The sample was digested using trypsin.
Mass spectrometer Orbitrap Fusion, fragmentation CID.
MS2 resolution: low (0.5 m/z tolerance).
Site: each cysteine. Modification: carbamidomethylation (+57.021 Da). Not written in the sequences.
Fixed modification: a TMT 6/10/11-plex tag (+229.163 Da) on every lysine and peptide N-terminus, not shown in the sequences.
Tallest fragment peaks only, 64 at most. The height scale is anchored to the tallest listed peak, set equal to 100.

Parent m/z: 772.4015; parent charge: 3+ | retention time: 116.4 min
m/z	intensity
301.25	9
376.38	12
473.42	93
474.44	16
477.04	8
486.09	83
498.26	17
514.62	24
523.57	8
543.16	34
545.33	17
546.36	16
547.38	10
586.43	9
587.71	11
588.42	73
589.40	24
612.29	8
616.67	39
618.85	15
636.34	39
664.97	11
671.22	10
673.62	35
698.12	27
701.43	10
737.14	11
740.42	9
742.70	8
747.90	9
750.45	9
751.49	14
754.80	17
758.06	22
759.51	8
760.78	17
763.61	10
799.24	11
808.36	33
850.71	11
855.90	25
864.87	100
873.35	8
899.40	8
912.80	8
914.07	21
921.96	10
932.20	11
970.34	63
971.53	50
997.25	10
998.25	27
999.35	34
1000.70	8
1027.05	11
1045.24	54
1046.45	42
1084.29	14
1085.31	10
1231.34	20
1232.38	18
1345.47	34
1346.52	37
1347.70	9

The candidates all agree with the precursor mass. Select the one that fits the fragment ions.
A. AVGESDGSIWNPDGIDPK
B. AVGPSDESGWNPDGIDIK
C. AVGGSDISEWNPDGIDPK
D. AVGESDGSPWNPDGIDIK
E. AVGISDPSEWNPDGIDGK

Answer: A

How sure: 0.99
Peak labels: 473.42 -> y2, 588.42 -> y3, 701.43 -> y4, 758.06 -> y5, 873.35 -> y6, 970.34 -> y7, 1084.29 -> y8, 932.20 -> b8, 1045.24 -> b9, 523.57 -> b9²⁺, 1231.34 -> b10, 616.67 -> b10²⁺, 1345.47 -> b11, 673.62 -> b11²⁺, 808.36 -> b14²⁺, 921.96 -> b16²⁺, 912.80 -> b16-H2O²⁺, 474.44 -> y2 iso1, 589.40 -> y3 iso1, 971.53 -> y7 iso1, 1085.31 -> y8 iso1, 1232.38 -> b10 iso1